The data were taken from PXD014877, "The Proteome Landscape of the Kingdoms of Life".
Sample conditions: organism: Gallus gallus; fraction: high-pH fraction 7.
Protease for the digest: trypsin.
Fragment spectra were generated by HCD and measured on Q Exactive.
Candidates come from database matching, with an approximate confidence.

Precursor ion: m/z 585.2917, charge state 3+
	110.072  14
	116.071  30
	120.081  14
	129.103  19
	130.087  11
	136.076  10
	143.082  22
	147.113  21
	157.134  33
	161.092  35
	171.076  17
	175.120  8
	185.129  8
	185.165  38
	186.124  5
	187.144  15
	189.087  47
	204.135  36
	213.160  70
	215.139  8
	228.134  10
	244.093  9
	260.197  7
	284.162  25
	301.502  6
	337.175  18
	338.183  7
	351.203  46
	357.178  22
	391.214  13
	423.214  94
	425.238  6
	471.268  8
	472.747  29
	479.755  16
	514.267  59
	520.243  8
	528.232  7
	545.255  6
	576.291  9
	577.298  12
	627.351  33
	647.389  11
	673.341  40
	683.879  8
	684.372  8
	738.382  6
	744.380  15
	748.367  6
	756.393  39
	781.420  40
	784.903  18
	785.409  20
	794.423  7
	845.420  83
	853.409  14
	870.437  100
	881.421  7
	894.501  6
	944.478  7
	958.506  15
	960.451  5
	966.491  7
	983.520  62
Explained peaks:
175.120,y1+ +R
576.291,y4+ +WNT
673.341,y5+ +P
337.175,y5++
744.380,y6+ +A
960.451,y8+ +SE
338.183,b3+ +SLH
647.389,b6+ +PVL
794.423,b7+ +M(+15.99)
110.072,imm. H
Assignment: SLHPVLM(+15.99)SEAPWNTR, probability 0.80
Observed mass: 1752.853 Da